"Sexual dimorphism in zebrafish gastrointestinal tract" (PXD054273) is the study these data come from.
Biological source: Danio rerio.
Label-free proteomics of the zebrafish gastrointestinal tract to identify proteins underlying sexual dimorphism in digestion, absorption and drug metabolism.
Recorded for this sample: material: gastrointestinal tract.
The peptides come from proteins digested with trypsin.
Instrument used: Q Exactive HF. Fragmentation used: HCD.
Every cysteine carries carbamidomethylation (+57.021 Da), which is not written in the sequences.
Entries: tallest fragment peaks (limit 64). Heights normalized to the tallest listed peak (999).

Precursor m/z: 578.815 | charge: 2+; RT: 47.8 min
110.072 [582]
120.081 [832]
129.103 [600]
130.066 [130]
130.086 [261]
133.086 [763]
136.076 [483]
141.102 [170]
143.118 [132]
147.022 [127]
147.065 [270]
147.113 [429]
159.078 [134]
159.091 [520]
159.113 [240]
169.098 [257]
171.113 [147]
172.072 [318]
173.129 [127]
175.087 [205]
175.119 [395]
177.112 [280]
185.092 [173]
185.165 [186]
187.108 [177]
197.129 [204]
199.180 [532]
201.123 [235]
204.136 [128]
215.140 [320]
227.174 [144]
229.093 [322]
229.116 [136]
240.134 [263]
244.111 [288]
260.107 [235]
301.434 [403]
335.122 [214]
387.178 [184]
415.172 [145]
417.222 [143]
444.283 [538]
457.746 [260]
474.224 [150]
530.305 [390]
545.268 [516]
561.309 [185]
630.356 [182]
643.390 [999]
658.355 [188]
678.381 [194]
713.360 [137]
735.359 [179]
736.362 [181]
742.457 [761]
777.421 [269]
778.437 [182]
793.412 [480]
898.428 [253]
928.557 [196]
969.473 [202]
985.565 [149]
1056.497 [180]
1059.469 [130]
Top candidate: NGGWVLIQNR
Certainty: 0.99
Competing matches: nothing close
Elemental formula: C51H81N17O14; Intensity explained: 23%; Cleavages seen: 7 of 9; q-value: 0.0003; Taxon: Danio rerio; Precursor neutral mass: 1155.615 Da
Fragment matches: y1 (175.12), y3 (417.22), y4 (530.31), y5 (643.39), y6 (742.46), y8 (985.57), b2 (172.07), b3 (229.09), b4 (415.17), a4 (387.18), immonium W (159.09)